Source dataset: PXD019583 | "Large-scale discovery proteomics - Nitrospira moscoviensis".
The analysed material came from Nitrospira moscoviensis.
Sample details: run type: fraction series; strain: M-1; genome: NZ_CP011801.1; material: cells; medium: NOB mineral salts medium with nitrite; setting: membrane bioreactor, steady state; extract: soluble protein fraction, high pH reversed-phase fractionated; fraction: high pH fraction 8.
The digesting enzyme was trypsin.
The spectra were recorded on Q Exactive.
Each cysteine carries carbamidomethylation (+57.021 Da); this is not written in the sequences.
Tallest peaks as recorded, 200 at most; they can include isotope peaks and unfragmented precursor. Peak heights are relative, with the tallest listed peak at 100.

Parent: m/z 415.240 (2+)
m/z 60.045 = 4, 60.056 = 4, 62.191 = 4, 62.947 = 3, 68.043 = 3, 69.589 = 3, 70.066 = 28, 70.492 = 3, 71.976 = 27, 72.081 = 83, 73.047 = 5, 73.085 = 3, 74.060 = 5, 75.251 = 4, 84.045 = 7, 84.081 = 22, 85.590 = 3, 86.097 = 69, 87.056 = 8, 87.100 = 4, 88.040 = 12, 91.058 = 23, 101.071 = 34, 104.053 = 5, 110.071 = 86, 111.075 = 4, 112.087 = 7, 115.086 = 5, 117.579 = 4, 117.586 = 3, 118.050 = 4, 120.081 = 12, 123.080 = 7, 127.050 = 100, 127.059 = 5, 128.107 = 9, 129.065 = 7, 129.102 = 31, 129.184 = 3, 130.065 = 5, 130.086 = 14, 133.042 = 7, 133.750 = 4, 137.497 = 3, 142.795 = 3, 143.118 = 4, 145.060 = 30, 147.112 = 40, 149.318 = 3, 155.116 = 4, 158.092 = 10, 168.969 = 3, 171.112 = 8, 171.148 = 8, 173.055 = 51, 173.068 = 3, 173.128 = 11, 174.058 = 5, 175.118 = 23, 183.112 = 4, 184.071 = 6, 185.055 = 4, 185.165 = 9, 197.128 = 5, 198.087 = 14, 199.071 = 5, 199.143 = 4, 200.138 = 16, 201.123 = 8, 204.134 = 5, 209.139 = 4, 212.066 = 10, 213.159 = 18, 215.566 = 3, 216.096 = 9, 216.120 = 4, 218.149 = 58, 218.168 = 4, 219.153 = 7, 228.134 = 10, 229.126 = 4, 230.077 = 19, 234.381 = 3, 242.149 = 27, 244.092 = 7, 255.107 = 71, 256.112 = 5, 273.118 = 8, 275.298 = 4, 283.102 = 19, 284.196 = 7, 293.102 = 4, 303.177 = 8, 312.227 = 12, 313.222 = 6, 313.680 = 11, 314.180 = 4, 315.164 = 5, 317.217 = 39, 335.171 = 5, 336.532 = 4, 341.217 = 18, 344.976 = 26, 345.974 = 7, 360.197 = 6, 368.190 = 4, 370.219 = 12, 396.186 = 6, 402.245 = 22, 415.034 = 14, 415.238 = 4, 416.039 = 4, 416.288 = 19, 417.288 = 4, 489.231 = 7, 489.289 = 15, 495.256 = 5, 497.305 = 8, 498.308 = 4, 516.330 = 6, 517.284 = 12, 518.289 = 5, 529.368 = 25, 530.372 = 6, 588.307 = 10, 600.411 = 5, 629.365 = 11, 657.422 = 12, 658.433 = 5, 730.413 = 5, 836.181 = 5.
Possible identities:
1. GDGALVVAK: 99%
Modifications: none
Chemical formula: C36H64N10O12
Calculated monoisotopic mass: 828.4705 Da
Matched intensity: 41%
Backbone bonds with an ion: 6 of 8
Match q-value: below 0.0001
Source protein: Proline--tRNA ligase (proS, A0A0K2GAC6)
Location: 394-402
Species: Nitrospira moscoviensis
Neutral mass: 828.465 Da
Residues the ladder does not order: G1-D2, L5-V6
Matched peaks: {"72.081": "immonium V", "73.085": "immonium V iso1", "84.081": "immonium K-NH3", "86.097": "immonium L/I", "87.100": "immonium L/I iso1", "88.040": "immonium D", "129.102": "y1-H2O", "130.086": "y1-NH3", "145.060": "a2", "147.112": "y1", "173.055": "b2", "174.058": "b2 iso1", "200.138": "y2-H2O", "201.123": "y2-NH3", "212.066": "b3-H2O", "218.149": "y2", "219.153": "y2 iso1", "230.077": "b3", "242.149": "internal GAL", "244.092": "internal DGA", "283.102": "b4-H2O", "284.196": "internal ALV", "312.227": "internal LVV", "317.217": "y3", "341.217": "internal GALV", "396.186": "b5-H2O", "415.238": "parent++", "495.256": "b6-H2O", "529.368": "y5", "530.372": "y5 iso1", "600.411": "y6", "657.422": "y7"}
Probable second peptide in the scan: RVNFHVENAR, 3+, precursor 414.55. Ions: y1 175.118, y3 360.197, b3 370.219, b4 517.284, y5 588.307